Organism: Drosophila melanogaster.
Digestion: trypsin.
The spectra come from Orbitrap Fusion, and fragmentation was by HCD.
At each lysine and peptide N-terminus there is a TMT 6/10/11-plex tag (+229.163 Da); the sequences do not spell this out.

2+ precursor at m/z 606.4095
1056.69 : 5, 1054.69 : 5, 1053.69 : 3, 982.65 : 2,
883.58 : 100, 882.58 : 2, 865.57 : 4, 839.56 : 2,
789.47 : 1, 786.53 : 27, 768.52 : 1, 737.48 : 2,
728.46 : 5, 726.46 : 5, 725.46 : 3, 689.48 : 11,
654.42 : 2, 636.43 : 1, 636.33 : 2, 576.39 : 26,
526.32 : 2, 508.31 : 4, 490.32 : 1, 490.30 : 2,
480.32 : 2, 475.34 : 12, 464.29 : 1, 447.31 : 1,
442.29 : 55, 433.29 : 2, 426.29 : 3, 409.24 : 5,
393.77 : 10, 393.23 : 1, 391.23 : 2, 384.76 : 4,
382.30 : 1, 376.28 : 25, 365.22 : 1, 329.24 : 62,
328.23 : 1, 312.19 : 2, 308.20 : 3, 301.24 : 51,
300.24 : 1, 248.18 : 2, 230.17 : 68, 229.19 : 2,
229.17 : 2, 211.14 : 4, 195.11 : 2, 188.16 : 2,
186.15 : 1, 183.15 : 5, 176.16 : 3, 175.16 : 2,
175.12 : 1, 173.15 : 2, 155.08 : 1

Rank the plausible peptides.
VPPLTVK
Certainty: almost certain
Other candidates: none

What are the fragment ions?
int. PL-CO at 183.15 | int. PP at 195.11 | int. PL at 211.14 | cleaved tag at 230.17 | a1 at 301.24 | int. PPL at 308.20 | int. PLT at 312.19 | b1 at 329.24 | y1 at 376.28 | y5-H2O^2 at 384.76 | y5^2 at 393.77 | int. PPLT at 409.24 | b2 at 426.29 | y6-H2O^2 at 433.29 | y6^2 at 442.29 | y2 at 475.34 | int. PPLTV at 508.31 | y3 at 576.39 | b4 at 636.43 | y4 at 689.48 | b5 at 737.48 | y5-H2O at 768.52 | y5 at 786.53 | y6-H2O at 865.57 | y6 at 883.58

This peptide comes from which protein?
Chorion transcription factor Cf2 (Cf2, P20385), residues 289 to 295.

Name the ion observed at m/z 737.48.
The annotation at m/z 737.48 is b5, which stands for the first 5 residues (VPPLT), charge 1+.

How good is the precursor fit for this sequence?
Since the calculated m/z is 606.4100, the error works out to -0.9 ppm.